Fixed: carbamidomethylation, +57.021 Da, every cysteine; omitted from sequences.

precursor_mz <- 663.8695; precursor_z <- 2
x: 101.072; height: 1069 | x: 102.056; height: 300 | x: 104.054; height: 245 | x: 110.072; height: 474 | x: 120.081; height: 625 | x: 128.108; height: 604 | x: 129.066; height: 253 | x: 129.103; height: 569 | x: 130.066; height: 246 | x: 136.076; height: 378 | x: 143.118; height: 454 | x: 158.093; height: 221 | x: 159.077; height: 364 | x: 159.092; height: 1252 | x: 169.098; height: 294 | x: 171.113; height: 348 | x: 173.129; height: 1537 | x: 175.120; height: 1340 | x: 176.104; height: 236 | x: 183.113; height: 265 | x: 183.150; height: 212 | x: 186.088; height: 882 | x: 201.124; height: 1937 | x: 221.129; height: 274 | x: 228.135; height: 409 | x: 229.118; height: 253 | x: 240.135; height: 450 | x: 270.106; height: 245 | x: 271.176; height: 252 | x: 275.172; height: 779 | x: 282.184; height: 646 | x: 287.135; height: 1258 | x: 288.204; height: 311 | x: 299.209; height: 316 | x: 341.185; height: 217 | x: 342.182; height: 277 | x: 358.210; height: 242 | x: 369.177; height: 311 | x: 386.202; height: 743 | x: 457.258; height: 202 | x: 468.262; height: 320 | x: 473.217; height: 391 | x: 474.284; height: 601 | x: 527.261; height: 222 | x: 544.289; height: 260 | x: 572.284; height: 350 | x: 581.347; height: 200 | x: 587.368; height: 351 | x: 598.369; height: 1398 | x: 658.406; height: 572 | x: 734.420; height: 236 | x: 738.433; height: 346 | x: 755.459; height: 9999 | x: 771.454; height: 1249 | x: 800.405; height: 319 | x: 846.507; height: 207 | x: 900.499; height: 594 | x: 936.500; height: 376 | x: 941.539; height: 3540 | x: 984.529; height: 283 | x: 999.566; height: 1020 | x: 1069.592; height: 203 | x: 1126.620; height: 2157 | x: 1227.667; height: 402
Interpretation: VTGQWPALWLR
Match confidence: 0.99
PTMs: none
Bond coverage: 10 of 10
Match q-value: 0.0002
Source protein: Enhanced intracellular survival protein (eis1, A0ABY3YVV7)
Species: Streptomyces rimosus
Precursor neutral mass: 1325.724 Da
Fragment assignments: 101.072 -> Imm-Q; 158.093 -> y1-NH3; 159.077 -> internal TG; 159.092 -> Imm-W; 169.098 -> internal PA; 173.129 -> a2; 175.120 -> y1; 183.113 -> b2-H2O; 186.088 -> internal GQ; 201.124 -> b2; 240.135 -> b3-H2O; 271.176 -> y2-NH3; 282.184 -> internal PAL; 287.135 -> internal TGQ; 288.204 -> y2; 358.210 -> a4; 369.177 -> b4-NH3; 386.202 -> b4; 457.258 -> y3-NH3; 468.262 -> internal WPAL; 473.217 -> internal TGQW; 474.284 -> y3; 544.289 -> a5; 572.284 -> b5; 581.347 -> internal PALWL; 587.368 -> y4; 658.406 -> y5; 738.433 -> y6-NH3; 755.459 -> y6; 941.539 -> y7; 1069.592 -> y8; 1126.620 -> y9; 1227.667 -> y10

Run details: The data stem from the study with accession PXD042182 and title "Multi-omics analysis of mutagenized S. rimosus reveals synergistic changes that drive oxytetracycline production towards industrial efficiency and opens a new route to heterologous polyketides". The analysed material came from Streptomyces rimosus subsp. rimosus. The sample: material: cells. Enzyme used for proteolysis: trypsin. The spectra were recorded on Q Exactive HF. Where isotope peaks gave a fragment's charge, it was converted to its singly charged m/z.